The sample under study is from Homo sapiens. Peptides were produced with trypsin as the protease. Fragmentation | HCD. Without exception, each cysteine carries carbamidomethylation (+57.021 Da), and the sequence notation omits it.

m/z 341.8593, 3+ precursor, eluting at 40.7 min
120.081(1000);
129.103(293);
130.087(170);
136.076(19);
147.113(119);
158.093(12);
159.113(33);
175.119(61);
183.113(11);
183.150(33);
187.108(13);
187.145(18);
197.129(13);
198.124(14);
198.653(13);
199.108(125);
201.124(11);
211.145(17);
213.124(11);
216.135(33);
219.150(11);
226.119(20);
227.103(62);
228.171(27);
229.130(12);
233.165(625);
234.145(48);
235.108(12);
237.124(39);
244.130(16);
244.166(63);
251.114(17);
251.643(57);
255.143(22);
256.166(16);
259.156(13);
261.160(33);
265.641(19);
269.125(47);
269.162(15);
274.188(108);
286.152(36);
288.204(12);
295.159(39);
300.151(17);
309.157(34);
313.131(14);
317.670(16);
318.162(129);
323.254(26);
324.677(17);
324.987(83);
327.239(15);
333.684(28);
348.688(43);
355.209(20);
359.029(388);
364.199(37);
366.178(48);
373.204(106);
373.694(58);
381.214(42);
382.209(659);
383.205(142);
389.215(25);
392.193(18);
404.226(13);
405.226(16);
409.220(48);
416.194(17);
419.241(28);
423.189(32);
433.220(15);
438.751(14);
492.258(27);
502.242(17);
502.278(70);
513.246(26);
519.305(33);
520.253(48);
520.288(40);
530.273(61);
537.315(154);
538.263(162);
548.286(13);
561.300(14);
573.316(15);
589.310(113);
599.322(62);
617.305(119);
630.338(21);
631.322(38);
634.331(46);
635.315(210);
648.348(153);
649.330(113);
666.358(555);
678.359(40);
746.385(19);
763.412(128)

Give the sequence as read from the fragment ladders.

The 3+ precursor at m/z 341.8593 corresponds to a neutral mass of 1022.556 Da.

From the C-terminus, the y series, with water plus one proton (19.018) as its origin:
y1 147.113: +128.095 = K
y2 234.145: +87.032 = S
y3 381.214: +147.069 = F
y4 537.315: +156.101 = R
y5 666.358: +129.043 = E
y6 763.412: +97.054 = P
What remains between the final y ion and the whole peptide (MH+)? 260.15 = a gap that could be F + L/I

Combined: [gap 260.15]PERFSK. These steps give only the mass of each gap.

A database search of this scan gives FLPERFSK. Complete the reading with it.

Gap 260.15 -> FL (260.152)
Whole peptide: calculated 1022.555 Da, measured 1022.556.

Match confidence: 99%
Fragment matches: 120.081 = Imm-F, 129.103 = y1-H2O, 130.087 = y1-NH3, 147.113 = y1, 183.150 = internal-LP-CO, 199.108 = internal-PE-CO, 211.145 = internal-LP, 216.135 = y2-H2O, 227.103 = internal-PE, 233.165 = a2, 234.145 = y2, 235.108 = internal-FS, 255.143 = y6+++, 261.160 = b2, 269.162 = y4++, 286.152 = internal-ER, 324.677 = y5-H2O++, 333.684 = y5++, 373.204 = y6-H2O++, 373.694 = y6-NH3++, 381.214 = y3, 382.209 = y6++, 383.205 = internal-PER, 433.220 = internal-ERF, 438.751 = y7++, 519.305 = y4-H2O, 520.253 = internal-ERFS, 520.288 = y4-NH3, 530.273 = internal-PERF, 537.315 = y4, 617.305 = internal-PERFS, 648.348 = y5-H2O, 649.330 = y5-NH3, 666.358 = y5, 746.385 = y6-NH3, 763.412 = y6